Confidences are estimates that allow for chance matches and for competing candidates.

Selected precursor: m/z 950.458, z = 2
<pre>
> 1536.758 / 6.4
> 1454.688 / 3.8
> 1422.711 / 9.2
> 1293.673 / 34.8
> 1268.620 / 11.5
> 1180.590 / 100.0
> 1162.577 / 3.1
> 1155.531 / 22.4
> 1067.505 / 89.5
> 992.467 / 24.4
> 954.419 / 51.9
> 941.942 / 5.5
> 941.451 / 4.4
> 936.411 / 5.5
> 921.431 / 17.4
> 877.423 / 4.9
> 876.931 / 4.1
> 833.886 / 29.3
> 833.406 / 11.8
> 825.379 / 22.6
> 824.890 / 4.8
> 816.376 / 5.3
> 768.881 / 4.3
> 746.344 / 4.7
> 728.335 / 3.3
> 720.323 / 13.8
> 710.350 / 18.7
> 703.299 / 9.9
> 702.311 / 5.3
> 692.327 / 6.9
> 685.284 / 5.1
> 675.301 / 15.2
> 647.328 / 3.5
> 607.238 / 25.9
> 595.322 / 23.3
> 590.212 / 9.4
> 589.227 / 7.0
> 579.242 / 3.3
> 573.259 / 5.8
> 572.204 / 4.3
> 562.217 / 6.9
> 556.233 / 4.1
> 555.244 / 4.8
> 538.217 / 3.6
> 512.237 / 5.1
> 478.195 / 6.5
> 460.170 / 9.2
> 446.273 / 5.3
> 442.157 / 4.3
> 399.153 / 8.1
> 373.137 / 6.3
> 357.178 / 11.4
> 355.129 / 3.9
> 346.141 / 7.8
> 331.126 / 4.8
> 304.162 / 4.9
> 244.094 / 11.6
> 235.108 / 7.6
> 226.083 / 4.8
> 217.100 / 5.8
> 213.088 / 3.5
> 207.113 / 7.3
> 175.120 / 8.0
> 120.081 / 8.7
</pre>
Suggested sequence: FSENEIIIEDDYKER, probability 0.99
Modified residues: none; Molecular formula: C83H126N20O31; Theoretical neutral mass: 1898.8898 Da; Intensity explained: 74%; Bonds covered: 12 of 14; Source protein: Protein inturned (INTU, Q9ULD6); Location: 90-104; Species: Homo sapiens; Residues the ladder does not order: F1-S2, Y12-K13
What each peak is: {"120.08": "imm(F)", "175.12": "y1", "207.11": "a2", "217.10": "b2-H2O", "226.08": "internal EN-H2O", "235.11": "b2", "244.09": "internal EN", "304.16": "y2", "331.13": "internal SEN", "346.14": "b3-H2O", "355.13": "internal ENE-H2O", "357.18": "internal NEI", "373.14": "internal ENE", "460.17": "internal SENE", "478.20": "b4", "579.24": "a5", "589.23": "b5-H2O", "590.21": "b5-NH3", "595.32": "y4", "607.24": "b5", "692.33": "a6", "702.31": "b6-H2O", "703.30": "b6-NH3", "710.35": "y5", "720.32": "b6", "768.88": "y12²⁺", "816.38": "b7-NH3", "824.89": "y13-NH3²⁺", "825.38": "y6", "833.41": "b7", "936.41": "y7-H2O", "941.45": "parent-H2O²⁺", "941.94": "parent-NH3²⁺", "954.42": "y7", "1067.51": "y8", "1162.58": "y9-H2O", "1180.59": "y9", "1293.67": "y10", "1422.71": "y11", "1536.76": "y12"}

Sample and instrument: The sample material stems from Homo sapiens. Proteins were subjected to digestion with trypsin. The data were collected using HCD fragmentation.